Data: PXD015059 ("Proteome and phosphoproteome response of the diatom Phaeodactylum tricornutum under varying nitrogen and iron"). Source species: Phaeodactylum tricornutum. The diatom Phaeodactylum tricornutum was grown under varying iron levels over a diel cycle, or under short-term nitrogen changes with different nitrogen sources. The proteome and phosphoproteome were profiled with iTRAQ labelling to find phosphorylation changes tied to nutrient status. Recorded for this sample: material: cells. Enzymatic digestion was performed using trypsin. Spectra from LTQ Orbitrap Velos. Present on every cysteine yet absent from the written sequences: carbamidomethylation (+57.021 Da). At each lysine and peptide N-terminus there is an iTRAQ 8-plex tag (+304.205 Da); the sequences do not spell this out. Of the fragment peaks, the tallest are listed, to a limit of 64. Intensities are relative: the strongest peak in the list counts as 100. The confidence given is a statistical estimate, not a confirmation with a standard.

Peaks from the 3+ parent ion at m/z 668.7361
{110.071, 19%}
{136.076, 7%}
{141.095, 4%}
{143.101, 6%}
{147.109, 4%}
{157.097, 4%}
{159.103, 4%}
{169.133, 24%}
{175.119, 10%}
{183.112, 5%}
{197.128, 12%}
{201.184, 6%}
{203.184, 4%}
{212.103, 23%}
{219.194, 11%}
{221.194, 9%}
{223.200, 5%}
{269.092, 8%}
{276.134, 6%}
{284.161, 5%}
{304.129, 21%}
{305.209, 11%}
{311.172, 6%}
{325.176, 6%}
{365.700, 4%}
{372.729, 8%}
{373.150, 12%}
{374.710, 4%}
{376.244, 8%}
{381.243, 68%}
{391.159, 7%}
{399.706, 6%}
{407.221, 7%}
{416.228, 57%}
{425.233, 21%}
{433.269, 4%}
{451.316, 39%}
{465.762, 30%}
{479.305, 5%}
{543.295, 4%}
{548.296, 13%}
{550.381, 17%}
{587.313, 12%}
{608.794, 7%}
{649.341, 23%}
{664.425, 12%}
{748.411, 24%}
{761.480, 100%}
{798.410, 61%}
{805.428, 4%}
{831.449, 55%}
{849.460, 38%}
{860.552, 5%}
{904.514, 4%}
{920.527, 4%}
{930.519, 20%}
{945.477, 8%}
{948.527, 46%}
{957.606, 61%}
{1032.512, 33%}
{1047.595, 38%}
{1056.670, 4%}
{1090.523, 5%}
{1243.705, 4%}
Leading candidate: AGDTVTVVPVPNVK (99%)
Molecular formula: C76[13C]14H154N22[15N]2O26
Theoretical neutral mass: 2003.1876 Da
Bond coverage: 13 of 13
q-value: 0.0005
Organism: Phaeodactylum tricornutum
Measured neutral mass: 2003.186 Da
Residues whose order the peaks leave open: none
Peaks accounted for: y1 +K at 451.316 | y2 +V at 550.381 | y3 +N at 664.425 | y4 +P at 761.480 | y4^2+ at 381.243 | y5 +V at 860.552 | y6 +P at 957.606 | y6^2+ at 479.305 | y7 +V at 1056.670 | b1 +A at 376.244 | b2 +G at 433.269 | b3 +D at 548.296 | b4 +T at 649.341 | b5 +V at 748.411 | b6 +T at 849.460 | b7 +V at 948.527 | b8 +V at 1047.595 | b10 +PV at 1243.705 | y4-NH3^2+ at 372.729 | b6-H2O at 831.449 | b7-H2O at 930.519 | a7 at 920.527 | VP-CO internal at 169.133 | VP internal at 197.128 | PN internal at 212.103 | VPN internal at 311.172 | cleaved tag at 305.209